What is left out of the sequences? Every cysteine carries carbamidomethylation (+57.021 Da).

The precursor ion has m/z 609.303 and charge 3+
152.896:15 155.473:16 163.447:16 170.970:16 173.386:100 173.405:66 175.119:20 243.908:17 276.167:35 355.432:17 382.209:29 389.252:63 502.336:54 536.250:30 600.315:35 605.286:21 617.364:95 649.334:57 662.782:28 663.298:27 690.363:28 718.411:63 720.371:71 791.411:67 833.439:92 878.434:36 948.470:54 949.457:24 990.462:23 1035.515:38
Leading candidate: TPEHAIAASDDTDILTR, 0.99
Modifications: none | Elemental formula: C76H124N22O30 | Calculated monoisotopic mass: 1824.8854 Da | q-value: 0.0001 | Protein match: ATP-dependent RNA helicase RhlE (rhlE, A0A0D8FUF0) | Protein positions: 431-447 | Protein's organism: Ferrimicrobium acidiphilum | Precursor neutral mass: 1824.887 Da | Order taken from the database: T1-A5
Annotated peaks: 175.119 is y1+; 276.167 is y2+; 389.252 is y3+; 502.336 is y4+; 536.250 is b5+; 617.364 is y5+; 649.334 is b6+; 662.782 is b13++; 718.411 is y6+; 720.371 is b7+; 791.411 is b8+; 833.439 is y7+; 878.434 is b9+; 948.470 is y8+; 1035.515 is y9+

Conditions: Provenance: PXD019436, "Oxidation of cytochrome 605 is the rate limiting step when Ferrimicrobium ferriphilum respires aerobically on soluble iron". The sample analysed here came from Ferrimicrobium acidiphilum DSM 19497. The sample: run type: fraction series; strain: DSM 19497; material: cells; fraction: basic reverse phase fraction 04. Peptides were generated by digestion with trypsin. Instrument: Orbitrap Fusion; fragmentation: HCD.